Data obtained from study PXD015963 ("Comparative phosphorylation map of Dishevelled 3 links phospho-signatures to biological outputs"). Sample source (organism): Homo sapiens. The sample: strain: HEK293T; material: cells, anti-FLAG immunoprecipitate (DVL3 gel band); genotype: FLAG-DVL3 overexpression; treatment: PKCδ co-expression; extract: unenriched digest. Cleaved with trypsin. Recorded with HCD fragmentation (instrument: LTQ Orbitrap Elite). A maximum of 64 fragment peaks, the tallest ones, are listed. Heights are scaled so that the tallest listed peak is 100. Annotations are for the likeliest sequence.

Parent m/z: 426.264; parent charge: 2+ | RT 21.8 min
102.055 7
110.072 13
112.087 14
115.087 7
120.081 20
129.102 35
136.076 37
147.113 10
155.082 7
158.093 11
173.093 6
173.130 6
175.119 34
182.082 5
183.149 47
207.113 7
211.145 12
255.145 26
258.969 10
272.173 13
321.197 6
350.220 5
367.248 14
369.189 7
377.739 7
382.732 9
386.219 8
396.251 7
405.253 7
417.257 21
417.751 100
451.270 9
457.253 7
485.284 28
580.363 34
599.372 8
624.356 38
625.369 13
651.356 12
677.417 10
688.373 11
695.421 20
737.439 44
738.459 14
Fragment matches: 112.09 -> immonium R-NH3, 158.09 -> y1-NH3, 175.12 -> y1, 183.15 -> a2, 211.15 -> b2, 255.15 -> y2-NH3, 272.17 -> y2, 321.20 -> y5++, 350.22 -> b3-NH3, 367.25 -> b3, 369.19 -> y3-NH3, 377.74 -> y6++, 386.22 -> y3, 417.26 -> parent-H2O++, 417.75 -> parent-NH3++, 485.28 -> y4, 580.36 -> b5, 624.36 -> y5-NH3, 677.42 -> b6, 737.44 -> y6-NH3
Putative peptide: PIRVNPR, 0.99
Formula: C37H66N14O9
Theoretical neutral mass: 850.5137 Da
Intensity explained: 62%
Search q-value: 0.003
Protein: DNA replication licensing factor MCM4 (MCM4, P33991)
Specificity: one end was not made by the enzyme